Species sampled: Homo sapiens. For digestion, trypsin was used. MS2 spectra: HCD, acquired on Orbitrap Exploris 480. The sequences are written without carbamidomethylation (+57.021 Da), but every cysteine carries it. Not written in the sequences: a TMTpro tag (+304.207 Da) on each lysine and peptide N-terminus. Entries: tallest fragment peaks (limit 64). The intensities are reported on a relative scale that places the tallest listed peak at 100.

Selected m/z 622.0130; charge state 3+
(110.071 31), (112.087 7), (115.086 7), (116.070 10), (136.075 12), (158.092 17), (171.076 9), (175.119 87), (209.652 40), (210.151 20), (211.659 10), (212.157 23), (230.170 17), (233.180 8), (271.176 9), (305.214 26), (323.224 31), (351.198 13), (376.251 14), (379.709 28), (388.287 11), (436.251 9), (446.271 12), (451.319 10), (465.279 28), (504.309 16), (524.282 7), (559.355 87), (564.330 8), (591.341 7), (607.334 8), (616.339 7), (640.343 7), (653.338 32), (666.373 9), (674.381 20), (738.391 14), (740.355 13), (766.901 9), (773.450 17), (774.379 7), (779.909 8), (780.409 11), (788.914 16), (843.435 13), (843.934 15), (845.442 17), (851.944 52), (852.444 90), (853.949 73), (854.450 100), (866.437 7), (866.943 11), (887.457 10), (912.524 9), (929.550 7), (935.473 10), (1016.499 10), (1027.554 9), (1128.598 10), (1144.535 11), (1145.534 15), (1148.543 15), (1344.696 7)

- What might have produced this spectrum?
  AQSQTDRVDLGTLR, very strong

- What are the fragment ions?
  559.355: y5
175.119: y1
653.338: b9²⁺
465.279: y8²⁺
305.214: intact tag
674.381: y6
158.092: y1-NH3
773.450: y7
788.914: b12²⁺
504.309: b2
738.391: b11²⁺
376.251: b1
446.271: y4
780.409: b12-NH3²⁺
1128.598: y10-NH3
935.473: b6
1027.554: y9-NH3
271.176: y2-NH3
912.524: y8-NH3
779.909: b12-H2O²⁺
591.341: b3
112.087: Imm-R-NH3
616.339: precursor-NH3³⁺
929.550: y8

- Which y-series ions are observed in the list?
  y1, y4, y5, y6, y7 and y8.

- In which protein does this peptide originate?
  HLA class I histocompatibility antigen, A alpha chain (HLA-A, P04439), residues 93 to 106.

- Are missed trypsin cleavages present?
  1 in total, after R7.

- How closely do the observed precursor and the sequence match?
  +2.0 ppm, based on a calculated m/z of 622.0118.